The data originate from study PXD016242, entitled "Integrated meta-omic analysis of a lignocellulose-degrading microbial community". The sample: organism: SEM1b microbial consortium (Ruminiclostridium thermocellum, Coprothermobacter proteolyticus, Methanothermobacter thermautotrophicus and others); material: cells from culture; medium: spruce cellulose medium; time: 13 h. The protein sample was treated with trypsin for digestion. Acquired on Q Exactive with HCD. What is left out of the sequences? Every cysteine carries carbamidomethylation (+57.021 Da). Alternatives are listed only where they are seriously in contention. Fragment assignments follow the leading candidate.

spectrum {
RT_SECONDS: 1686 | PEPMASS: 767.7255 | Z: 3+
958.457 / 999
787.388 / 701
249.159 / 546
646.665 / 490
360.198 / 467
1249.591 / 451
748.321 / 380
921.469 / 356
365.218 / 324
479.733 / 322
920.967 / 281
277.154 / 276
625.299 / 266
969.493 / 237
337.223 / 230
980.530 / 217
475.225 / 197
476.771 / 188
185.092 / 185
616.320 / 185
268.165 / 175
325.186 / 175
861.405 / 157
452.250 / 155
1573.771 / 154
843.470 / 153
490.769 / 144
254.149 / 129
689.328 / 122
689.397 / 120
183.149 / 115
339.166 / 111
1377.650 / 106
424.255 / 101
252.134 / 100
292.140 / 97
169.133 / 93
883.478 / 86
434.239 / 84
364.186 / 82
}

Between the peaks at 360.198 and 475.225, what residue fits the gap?
With a residue mass of 115.027, aspartate (D) matches the gap of 115.027.

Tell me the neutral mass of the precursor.
The value is 2300.155 Da, the product of (m/z − 1.00728) and 3.

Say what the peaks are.
360.198 (y3 +QGR) | 475.225 (y4 +D) | 748.321 (y7 +GTD) | 861.405 (y8 +L) | 958.457 (y9 +P) | 479.733 (y9²⁺) | 1249.591 (y12 +PGH) | 625.299 (y12²⁺) | 1377.650 (y14 +GA) | 689.328 (y14²⁺) | 1573.771 (y16 +PV) | 787.388 (y16²⁺) | 920.967 (y19²⁺ +PGL) | 969.493 (y20²⁺ +P) | 646.665 (y20³⁺) | 277.154 (b2 +YL) | 364.186 (b3 +S) | 249.159 (a2) | 185.092 (SP internal) | 252.134 (PPG internal) | 254.149 (PVG internal) | 268.165 (PGL internal) | 292.140 (PGH internal) | 325.186 (PVGA internal) | 339.166 (SPPG internal) | 365.218 (PPGL internal) | 921.469 (y19²⁺ M+1)

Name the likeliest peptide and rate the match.
YLSPPGLPVGAPGHPLGTDDQGR, 99%